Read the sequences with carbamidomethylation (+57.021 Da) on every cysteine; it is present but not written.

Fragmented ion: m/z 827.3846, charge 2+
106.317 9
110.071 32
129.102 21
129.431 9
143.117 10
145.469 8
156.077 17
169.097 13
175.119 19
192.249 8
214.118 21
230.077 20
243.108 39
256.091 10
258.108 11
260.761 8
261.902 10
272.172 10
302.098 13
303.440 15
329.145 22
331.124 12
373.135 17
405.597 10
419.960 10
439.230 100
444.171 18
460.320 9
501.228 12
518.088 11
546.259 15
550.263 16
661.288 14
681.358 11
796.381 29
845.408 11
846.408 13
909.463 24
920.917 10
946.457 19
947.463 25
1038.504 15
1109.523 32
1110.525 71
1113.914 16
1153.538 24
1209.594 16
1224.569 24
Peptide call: VNDTADEIDLEPVSH, almost certain, 99%
Elemental formula: C69H108N18O29; Monoisotopic mass: 1652.7530 Da; Error: +1.0 ppm; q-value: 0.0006; From protein: ESX-3 secretion system protein EccC3 (eccC3, P9WNA9); Residues: 173-187; Taxon: Mycobacterium tuberculosis; Neutral mass: 1652.755 Da; Peptide ends: one end was not made by the enzyme; Stretches of unproven order: V1-N2, L10-E11, P12-V13
Fragment annotation: 110.071 immonium H, 156.077 y1, 214.118 b2, 230.077 internal ND, 243.108 y2, 329.145 b3, 331.124 internal NDT, 439.230 y4, 501.228 b5, 550.263 y5-18, 681.358 y6, 796.381 y7, 909.463 y8, 1038.504 y9, 1153.538 y10, 1224.569 y11

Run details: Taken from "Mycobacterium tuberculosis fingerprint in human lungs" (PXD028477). Organisms in this study: Homo sapiens and Mycobacterium tuberculosis H37Rv. Sample conditions: material: exhaled breath condensate; extract: total protein, trypsin digest. The digestion used trypsin. MS instrument: Q Exactive HF-X.